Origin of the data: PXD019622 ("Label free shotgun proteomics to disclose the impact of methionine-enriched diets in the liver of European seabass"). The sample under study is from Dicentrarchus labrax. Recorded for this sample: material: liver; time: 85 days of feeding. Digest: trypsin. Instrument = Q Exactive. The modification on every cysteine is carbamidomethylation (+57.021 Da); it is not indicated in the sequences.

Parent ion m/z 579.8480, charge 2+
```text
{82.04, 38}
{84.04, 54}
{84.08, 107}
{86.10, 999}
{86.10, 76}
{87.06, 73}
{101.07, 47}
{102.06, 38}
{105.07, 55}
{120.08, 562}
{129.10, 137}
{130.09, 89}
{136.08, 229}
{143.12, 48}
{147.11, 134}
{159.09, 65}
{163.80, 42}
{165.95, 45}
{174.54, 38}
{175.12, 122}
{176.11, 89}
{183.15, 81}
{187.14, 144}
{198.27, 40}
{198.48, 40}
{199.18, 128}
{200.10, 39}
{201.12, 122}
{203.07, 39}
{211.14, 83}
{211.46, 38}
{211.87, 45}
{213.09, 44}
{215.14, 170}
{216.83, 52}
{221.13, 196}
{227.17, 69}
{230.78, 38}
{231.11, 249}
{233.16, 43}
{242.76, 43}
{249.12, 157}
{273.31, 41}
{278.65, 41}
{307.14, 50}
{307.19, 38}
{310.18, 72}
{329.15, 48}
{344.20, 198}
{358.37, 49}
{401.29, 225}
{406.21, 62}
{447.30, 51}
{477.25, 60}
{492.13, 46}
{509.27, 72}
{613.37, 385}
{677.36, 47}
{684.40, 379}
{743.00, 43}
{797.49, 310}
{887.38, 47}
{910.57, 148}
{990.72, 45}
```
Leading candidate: FTLLAPDLLR (confidence 99%)
Error: +0.5 ppm | Intensity explained: 61% | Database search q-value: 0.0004 | Protein: Complement component c3b, tandem duplicate 1 (LOC127354096, A0A8C4GSL5)
Peak assignments:
175.12 y1
401.29 y3
613.37 y5
307.19 y5^2
684.40 y6
797.49 y7
910.57 y8
249.12 b2
231.11 b2-H2O
344.20 b3-H2O
221.13 a2
187.14 TL-CO internal
199.18 LL-CO internal
213.09 PD internal
215.14 TL internal
227.17 LL internal
86.10 immonium L/I
120.08 immonium F